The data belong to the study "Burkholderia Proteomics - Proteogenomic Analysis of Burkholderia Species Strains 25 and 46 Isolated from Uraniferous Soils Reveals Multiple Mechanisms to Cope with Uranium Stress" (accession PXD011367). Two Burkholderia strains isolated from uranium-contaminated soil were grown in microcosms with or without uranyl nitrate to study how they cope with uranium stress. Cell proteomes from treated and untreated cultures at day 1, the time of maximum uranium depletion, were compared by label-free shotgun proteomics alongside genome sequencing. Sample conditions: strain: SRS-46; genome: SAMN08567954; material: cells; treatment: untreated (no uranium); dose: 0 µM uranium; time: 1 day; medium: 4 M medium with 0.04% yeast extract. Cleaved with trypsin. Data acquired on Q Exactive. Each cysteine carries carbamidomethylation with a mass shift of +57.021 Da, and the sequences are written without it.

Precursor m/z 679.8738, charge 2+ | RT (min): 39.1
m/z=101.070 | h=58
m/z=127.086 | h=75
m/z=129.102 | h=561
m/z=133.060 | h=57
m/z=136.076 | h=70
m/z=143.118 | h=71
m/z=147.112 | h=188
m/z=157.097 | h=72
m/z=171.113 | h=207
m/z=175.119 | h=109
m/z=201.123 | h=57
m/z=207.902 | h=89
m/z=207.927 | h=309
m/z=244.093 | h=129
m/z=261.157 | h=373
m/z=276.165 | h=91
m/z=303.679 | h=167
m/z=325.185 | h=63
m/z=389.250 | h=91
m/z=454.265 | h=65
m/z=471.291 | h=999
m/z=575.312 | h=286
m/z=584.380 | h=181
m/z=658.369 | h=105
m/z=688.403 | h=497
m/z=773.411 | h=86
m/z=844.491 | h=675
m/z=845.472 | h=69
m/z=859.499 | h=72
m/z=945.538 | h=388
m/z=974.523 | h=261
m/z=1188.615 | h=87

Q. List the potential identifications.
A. VADQTGVLADITR - 0.99

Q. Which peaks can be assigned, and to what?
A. 101.07 is imm(Q); 143.12 is a2; 171.11 is b2; 175.12 is y1; 276.17 is y2; 389.25 is y3; 575.31 is y5; 688.40 is y6; 844.49 is y8; 945.54 is y9; 1188.62 is y11